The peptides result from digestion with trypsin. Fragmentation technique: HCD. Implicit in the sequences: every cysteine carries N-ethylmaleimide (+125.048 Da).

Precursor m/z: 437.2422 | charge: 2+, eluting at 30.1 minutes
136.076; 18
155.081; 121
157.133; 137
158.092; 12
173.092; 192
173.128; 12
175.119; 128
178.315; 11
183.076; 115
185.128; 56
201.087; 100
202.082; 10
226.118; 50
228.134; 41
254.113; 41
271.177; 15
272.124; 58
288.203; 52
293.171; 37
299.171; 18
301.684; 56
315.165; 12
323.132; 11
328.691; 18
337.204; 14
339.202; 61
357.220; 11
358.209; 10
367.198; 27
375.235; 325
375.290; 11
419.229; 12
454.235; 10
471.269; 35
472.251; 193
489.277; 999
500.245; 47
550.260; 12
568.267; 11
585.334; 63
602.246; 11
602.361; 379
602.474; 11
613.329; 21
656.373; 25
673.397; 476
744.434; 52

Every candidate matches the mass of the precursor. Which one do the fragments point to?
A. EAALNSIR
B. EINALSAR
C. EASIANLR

EAALNSIR, labeled A. Matching b and y ions: 11 for A, 2 for B and 6 for C.

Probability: 0.99
Fragment annotation: AL-28 internal at 157.133 | y1-17 at 158.092 | a2 at 173.092 | y1 at 175.119 | b2-18 at 183.076 | AL internal at 185.128 | b2 at 201.087 | NS internal at 202.082 | LN internal at 228.134 | b3-18 at 254.113 | y2-17 at 271.177 | b3 at 272.124 | y2 at 288.203 | y5-17(2+) at 293.171 | ALN internal at 299.171 | y5(2+) at 301.684 | LNS internal at 315.165 | y6-17(2+) at 328.691 | y6(2+) at 337.204 | y3-18 at 357.220 | y3-17 at 358.209 | b4-18 at 367.198 | y3 at 375.235 | y4-18 at 471.269 | y4-17 at 472.251 | y4 at 489.277 | b6-18 at 568.267 | y5-17 at 585.334 | y5 at 602.361 | y6-17 at 656.373 | y6 at 673.397 | y7 at 744.434